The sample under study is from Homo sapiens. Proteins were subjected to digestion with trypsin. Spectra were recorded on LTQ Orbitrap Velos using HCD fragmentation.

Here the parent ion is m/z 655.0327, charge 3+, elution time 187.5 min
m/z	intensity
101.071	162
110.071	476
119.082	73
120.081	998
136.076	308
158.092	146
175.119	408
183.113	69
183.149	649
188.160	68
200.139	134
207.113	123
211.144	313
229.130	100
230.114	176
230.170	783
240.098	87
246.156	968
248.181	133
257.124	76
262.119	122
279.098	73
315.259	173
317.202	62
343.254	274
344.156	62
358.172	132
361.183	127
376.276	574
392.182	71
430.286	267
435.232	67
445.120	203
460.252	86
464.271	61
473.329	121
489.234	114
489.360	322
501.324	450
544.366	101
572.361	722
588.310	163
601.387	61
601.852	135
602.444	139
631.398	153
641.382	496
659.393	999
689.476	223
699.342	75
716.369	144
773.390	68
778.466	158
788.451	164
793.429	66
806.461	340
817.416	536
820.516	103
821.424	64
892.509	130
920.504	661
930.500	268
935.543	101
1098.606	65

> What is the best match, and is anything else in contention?
(+229.16)-ISAASFNIITQQVDAR, confident

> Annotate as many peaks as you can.
175.12,y1
246.16,y2
361.18,y3
460.25,y4
588.31,y5
716.37,y6
817.42,y7
930.50,y8
343.25,b1
430.29,b2
501.32,b3
572.36,b4
659.39,b5
806.46,b6
920.50,b7
158.09,y1-NH3
229.13,y2-NH3
344.16,y3-NH3
699.34,y6-NH3
641.38,b5-H2O
788.45,b6-H2O
315.26,a1
473.33,a3
544.37,a4
631.40,a5
778.47,a6
892.51,a7
230.11,internal TQ
257.12,internal QQ
262.12,internal FN
358.17,internal TQQ
101.07,Q immonium
120.08,F immonium
230.17,whole tag